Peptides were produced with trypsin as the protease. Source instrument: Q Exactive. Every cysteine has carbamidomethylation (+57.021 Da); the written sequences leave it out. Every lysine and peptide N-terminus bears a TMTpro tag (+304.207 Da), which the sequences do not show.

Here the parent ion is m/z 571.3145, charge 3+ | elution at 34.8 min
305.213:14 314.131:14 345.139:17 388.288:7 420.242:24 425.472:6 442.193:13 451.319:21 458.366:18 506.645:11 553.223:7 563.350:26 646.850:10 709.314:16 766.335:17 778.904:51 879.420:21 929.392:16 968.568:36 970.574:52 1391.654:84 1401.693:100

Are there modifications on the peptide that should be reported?
No reportable modification.

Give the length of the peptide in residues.
Its length is 9 residues.

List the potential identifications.
DCEGLPREK
Confidence in the match: very high

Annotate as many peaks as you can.
305.21 whole tag, 420.24 b(1), 451.32 y(1), 646.85 y(8)²⁺, 709.31 b(3), 766.34 b(4), 879.42 b(5)

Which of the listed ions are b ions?
b1, b3, b4 and b5.

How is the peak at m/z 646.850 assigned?
The peak at m/z 646.850 belongs to y(8)²⁺, i.e. the last 8 residues (CEGLPREK), charge 2+.

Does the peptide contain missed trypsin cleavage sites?
After R7; 1 in total.

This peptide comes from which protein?
5'-3' exoribonuclease 2 (XRN2, Q9H0D6), residues 275 to 283.